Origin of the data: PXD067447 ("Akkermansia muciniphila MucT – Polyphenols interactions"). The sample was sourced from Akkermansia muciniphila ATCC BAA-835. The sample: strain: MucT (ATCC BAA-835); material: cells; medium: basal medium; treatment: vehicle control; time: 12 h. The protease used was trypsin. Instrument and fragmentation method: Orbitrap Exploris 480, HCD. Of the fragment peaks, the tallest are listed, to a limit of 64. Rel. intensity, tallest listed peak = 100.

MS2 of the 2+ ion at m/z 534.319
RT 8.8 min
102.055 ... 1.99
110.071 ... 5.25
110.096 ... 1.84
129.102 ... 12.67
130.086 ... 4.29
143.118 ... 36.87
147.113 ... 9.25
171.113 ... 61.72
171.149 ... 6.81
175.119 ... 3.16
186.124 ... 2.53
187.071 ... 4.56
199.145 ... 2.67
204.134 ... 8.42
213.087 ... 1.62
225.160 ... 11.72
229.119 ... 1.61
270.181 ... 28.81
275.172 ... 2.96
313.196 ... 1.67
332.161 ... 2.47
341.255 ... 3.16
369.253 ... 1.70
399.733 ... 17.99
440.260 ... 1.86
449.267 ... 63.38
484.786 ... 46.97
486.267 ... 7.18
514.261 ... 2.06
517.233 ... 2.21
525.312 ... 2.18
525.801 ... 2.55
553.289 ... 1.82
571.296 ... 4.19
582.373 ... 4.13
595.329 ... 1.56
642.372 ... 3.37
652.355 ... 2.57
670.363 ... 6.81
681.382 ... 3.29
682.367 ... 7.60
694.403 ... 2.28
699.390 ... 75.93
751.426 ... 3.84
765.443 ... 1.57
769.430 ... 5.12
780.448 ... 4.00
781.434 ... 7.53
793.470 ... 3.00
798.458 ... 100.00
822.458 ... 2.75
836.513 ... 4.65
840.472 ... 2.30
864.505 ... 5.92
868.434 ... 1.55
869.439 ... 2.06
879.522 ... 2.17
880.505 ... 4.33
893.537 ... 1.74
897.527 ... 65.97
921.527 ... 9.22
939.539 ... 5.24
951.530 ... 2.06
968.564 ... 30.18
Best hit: VAVVGRPNAGK
Probability: 99%
Chemical formula: C46H82N16O13
Monoisotopic mass: 1066.6247 Da
Backbone bonds with an ion: 9 of 10
Protein match: GTPase Der (der, B2UMV5)
Residues: 192-202
Neutral mass: 1066.623 Da
Order taken from the database: P7-N8
What each peak is:
129.102: y1-H2O
130.086: y1-NH3
143.118: a2
147.113: y1
171.113: b2
171.149: int(VV-CO)
186.124: y2-H2O
199.145: int(VV)
204.134: y2
270.181: b3
275.172: y3
313.196: int(VGR)
341.255: a4
369.253: b4
399.733: y8++
449.267: y9++
484.786: y10++
486.267: y5
525.312: p-H2O++
525.801: p-NH3++
582.373: b6
642.372: y6
682.367: y7-NH3
699.390: y7
781.434: y8-NH3
793.470: b8
798.458: y8
836.513: a9
864.505: b9
880.505: y9-NH3
893.537: a10
897.527: y9
921.527: b10
951.530: y10-NH3
968.564: y10